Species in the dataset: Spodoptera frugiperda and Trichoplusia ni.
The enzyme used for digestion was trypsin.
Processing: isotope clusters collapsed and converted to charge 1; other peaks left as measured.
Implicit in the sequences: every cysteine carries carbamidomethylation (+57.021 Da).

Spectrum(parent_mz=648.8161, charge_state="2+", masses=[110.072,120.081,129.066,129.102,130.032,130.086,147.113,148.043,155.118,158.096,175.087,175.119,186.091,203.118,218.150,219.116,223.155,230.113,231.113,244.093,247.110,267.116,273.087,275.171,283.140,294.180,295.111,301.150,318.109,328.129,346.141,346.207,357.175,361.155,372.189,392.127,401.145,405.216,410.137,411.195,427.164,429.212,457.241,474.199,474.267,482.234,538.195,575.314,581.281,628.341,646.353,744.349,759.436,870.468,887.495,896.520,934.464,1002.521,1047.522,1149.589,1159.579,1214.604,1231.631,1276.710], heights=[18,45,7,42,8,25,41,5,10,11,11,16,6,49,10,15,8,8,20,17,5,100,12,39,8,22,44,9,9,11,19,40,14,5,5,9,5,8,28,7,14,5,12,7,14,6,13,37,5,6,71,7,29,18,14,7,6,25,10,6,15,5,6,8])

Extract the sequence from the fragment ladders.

The neutral mass of the precursor (m/z 648.8161, 2+) is 1295.618 Da.

y series | from C-terminus | start H2O + H+ (19.018):
y1 147.113: +128.095 = K
y2 218.150: +71.037 = A
y3 275.171: +57.021 = G
y4 346.207: +71.036 = A
y5 474.267: +128.060 = Q
y6 575.314: +101.047 = T
y7 646.353: +71.039 = A
y8 759.436: +113.083 = L/I
y9 887.495: +128.059 = Q
y10 1002.521: +115.026 = D
y11 1149.589: +147.068 = F
Intact peptide (MH+) less the final y ion: 147.04 = M(+15.99)

b-ion series, N-terminus onward, starting at 1.007 (a proton):
b2 295.111: +294.104 = tentatively F + M(+15.99), or M + Y, order unknown
b3 410.137: +115.026 = D
b4 538.195: +128.058 = Q

Answer: the peptide is M[Oxidation]FDQIATQAGAK, with calculated mass 1295.618 Da. The ladders do not distinguish L from I.

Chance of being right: 0.99
Explained peaks:
120.081,F immonium
129.066,internal AG
129.102,y1-18
130.086,y1-17
147.113,y1
218.150,y2
230.113,internal TQ
231.113,b2-64
244.093,internal DQ
267.116,a2
275.171,y3
283.140,internal ATQ-18
295.111,b2
301.150,internal ATQ
346.141,b3-64
346.207,y4
357.175,internal DQI
372.189,internal ATQA
392.127,b3-18
410.137,b3
457.241,y5-17
474.199,b4-64
474.267,y5
538.195,b4
575.314,y6
628.341,y7-18
646.353,y7
759.436,y8
870.468,y9-17
887.495,y9
1002.521,y10
1149.589,y11